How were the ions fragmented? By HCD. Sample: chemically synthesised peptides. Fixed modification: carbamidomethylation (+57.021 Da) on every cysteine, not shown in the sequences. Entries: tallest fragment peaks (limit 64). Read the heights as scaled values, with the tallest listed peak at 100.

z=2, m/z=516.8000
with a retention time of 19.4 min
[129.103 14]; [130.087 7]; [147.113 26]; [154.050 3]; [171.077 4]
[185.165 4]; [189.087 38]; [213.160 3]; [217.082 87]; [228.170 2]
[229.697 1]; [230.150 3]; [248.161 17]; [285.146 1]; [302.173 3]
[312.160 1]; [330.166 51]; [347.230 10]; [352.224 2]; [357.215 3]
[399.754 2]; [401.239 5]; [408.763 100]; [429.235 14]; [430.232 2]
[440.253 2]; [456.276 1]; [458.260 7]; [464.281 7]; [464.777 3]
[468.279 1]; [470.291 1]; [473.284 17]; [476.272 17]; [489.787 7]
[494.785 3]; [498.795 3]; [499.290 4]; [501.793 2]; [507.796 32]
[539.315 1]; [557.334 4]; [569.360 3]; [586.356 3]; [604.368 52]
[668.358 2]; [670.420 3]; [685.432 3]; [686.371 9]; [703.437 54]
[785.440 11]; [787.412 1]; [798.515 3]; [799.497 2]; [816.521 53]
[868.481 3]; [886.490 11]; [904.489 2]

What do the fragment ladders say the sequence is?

The precursor appears at m/z 516.8000 with charge 2+; its neutral mass is 1031.585 Da.

y-ion ladder, read starting at the C-terminus, from H2O plus a proton (19.018):
y1 147.113: +128.095 = K
y2 248.161: +101.048 = T
y3 347.230: +99.069 = V
y4 476.272: +129.042 = E
y5 604.368: +128.096 = K
y6 703.437: +99.069 = V
y7 816.521: +113.084 = L/I
Intact peptide (MH+) less the final y ion: 216.07 = a gap that fits D + T, or E + S (order open)

Reading the b ions from the N-terminus, with a proton (1.007) as the start:
b2 217.082: +216.075 = a gap that fits D + T, or E + S (order open)
b3 330.166: +113.084 = L/I
b4 429.235: +99.069 = V
b5 557.334: +128.099 = K
b6 686.371: +129.037 = E
b7 785.440: +99.069 = V
b8 886.490: +101.050 = T
Between the last b ion and the whole peptide (MH+ - H2O): 128.09 = K

These singly charged ions give only part of the sequence: {216.075}LVKEVTK. Mass does not tell L from I, so L stands for either.

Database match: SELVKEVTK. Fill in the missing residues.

SE accounts for the 216.075 gap (calc. 216.075).
The peptide's calculated mass is 1031.586 Da.

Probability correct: 99%
Peak identities:
  129.103 y_1-H2O
  130.087 y_1-NH3
  147.113 y_1
  185.165 int LV-CO
  189.087 a_2
  213.160 int LV
  217.082 b_2
  228.170 int VK
  230.150 y_2-H2O
  248.161 y_2
  302.173 a_3
  330.166 b_3
  347.230 y_3
  352.224 y_6^2
  357.215 int VKE
  399.754 y_7-H2O^2
  401.239 a_4
  408.763 y_7^2
  429.235 b_4
  458.260 y_4-H2O
  464.281 y_8-H2O^2
  464.777 y_8-NH3^2
  473.284 y_8^2
  476.272 y_4
  507.796 parent-H2O^2
  539.315 b_5-H2O
  557.334 b_5
  586.356 y_5-H2O
  604.368 y_5
  668.358 b_6-H2O
  685.432 y_6-H2O
  686.371 b_6
  703.437 y_6
  785.440 b_7
  798.515 y_7-H2O
  799.497 y_7-NH3
  816.521 y_7
  868.481 b_8-H2O
  886.490 b_8